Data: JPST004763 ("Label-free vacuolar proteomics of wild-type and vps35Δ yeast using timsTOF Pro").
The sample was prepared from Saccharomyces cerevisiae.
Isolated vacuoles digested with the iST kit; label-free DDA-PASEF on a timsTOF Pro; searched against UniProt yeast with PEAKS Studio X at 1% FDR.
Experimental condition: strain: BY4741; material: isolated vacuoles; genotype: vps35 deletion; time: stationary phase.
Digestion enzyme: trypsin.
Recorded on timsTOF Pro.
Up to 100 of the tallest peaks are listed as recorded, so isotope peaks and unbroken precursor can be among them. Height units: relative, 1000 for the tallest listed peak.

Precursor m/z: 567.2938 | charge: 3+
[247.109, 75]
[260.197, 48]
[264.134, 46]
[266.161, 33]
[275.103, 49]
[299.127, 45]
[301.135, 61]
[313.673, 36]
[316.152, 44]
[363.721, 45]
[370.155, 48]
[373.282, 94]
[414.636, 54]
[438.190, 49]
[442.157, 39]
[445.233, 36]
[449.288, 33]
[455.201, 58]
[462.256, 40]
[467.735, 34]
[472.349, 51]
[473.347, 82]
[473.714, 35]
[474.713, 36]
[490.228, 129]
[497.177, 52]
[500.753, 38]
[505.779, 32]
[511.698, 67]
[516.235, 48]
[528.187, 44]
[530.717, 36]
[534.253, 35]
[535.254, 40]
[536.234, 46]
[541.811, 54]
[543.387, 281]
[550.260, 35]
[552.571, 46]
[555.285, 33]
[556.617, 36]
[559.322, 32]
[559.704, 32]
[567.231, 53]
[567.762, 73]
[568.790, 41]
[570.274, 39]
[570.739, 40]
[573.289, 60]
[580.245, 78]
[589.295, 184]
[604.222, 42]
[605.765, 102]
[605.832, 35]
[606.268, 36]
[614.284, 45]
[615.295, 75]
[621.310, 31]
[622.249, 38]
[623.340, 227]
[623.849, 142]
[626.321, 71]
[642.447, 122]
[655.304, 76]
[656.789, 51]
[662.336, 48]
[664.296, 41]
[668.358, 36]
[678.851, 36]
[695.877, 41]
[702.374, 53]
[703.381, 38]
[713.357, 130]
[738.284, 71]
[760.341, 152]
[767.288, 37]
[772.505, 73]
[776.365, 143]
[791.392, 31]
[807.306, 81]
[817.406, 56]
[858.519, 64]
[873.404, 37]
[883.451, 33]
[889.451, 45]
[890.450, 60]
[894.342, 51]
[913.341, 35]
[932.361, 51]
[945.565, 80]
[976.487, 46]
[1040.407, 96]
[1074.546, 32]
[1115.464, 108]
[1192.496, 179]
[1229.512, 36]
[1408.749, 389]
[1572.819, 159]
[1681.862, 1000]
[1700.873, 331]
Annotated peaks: 260.197: y2, 373.282: y3, 472.349: y4, 543.387: y5, 642.447: y6, 858.519: y8, 945.565: y9, 541.811: y10^2, 623.340: y11^2, 1408.749: y12, 455.201: b3, 664.296: b11^2, 695.877: y12-H2O^2, 275.103: b2-NH3, 738.284: b5-NH3, 1040.407: b8-H2O, 570.739: b9-NH3^2, 605.765: b10-H2O^2, 655.304: b11-H2O^2, 264.134: a2, 316.152: internal-SEV, 606.268: b10-H2O^2 iso1
Match: QYYYHSSEVAVILK
Reliability: 0.99
Modified residues: none; Chemical formula: C80H118N18O23; Theoretical neutral mass: 1698.8617 Da; Share of listed intensity explained: 27%; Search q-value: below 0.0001; Source protein: Nucleus-vacuole junction protein 2 (NVJ2, Q06833); Protein positions: 91-104